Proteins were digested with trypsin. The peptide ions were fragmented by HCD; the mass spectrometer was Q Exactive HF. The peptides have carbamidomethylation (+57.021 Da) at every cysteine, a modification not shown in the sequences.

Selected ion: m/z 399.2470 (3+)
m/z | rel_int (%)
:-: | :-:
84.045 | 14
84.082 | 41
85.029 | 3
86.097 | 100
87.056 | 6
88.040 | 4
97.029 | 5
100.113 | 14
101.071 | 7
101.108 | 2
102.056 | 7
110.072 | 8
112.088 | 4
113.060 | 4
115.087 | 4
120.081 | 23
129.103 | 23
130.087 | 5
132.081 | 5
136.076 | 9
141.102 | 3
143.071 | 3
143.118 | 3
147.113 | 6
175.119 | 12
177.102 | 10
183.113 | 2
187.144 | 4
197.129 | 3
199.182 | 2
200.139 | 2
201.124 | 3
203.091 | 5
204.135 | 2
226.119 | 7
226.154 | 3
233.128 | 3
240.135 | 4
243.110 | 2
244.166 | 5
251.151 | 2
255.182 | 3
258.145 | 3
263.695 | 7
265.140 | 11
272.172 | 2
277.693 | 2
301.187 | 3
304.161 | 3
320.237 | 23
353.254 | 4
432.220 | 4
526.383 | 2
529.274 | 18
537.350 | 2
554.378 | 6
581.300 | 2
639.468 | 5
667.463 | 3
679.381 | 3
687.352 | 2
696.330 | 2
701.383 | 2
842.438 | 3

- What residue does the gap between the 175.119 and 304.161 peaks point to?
  Between the peaks lies a gap of 129.042, matching glutamate (E), for which the residue mass is 129.043.

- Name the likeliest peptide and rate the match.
  KRVGLLPQER
Posterior probability: 99%

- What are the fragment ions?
  immonium L/I: 86.097
immonium K-NH3: 84.082
y4: 529.274
immonium E-H2O: 84.045
y1: 175.119
y4++: 265.140
immonium E: 102.056
immonium Q: 101.071
b5: 554.378
a6: 639.468
immonium R-NH3: 112.088
y3: 432.220
y2: 304.161
b6: 667.463
a5: 526.383
b5-NH3: 537.350
a1: 101.108
b5++: 277.693